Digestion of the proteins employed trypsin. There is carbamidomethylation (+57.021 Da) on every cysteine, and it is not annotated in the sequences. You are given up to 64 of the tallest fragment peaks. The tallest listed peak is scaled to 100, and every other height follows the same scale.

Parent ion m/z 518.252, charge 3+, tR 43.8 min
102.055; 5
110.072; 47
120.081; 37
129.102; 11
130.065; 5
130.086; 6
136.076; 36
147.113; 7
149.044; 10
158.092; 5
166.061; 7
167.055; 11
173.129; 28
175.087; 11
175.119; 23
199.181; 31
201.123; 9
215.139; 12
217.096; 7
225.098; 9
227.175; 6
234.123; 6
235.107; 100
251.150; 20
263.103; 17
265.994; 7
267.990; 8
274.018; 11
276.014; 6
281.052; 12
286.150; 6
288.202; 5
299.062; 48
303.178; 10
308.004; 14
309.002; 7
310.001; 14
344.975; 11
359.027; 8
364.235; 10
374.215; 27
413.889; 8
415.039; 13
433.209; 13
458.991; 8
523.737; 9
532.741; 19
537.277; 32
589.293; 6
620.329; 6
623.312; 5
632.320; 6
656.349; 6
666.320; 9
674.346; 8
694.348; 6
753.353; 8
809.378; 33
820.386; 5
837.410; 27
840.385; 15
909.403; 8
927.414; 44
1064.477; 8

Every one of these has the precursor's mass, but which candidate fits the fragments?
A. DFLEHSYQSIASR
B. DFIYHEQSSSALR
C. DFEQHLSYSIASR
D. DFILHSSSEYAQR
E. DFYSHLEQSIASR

D
How many b and y ions match? 3 for A, 5 for B, 2 for C, 11 for D and 2 for E.

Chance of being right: 99%
What each peak is: 235.11 is a2 | 110.07 is H immonium | 927.41 is y8 | 120.08 is F immonium | 136.08 is Y immonium | 537.28 is y4 | 199.18 is internal IL-CO | 374.22 is y3 | 175.12 is y1 | 251.15 is internal LH | 532.74 is y9^2 | 263.10 is b2 | 840.39 is y7 | 303.18 is y2 | 364.24 is internal ILH | 225.10 is internal HS | 666.32 is y5 | 523.74 is y9-H2O^2 | 753.35 is y6 | 1064.48 is y9 | 909.40 is y8-H2O | 227.18 is internal IL | 286.15 is y2-NH3 | 102.06 is E immonium | 158.09 is y1-NH3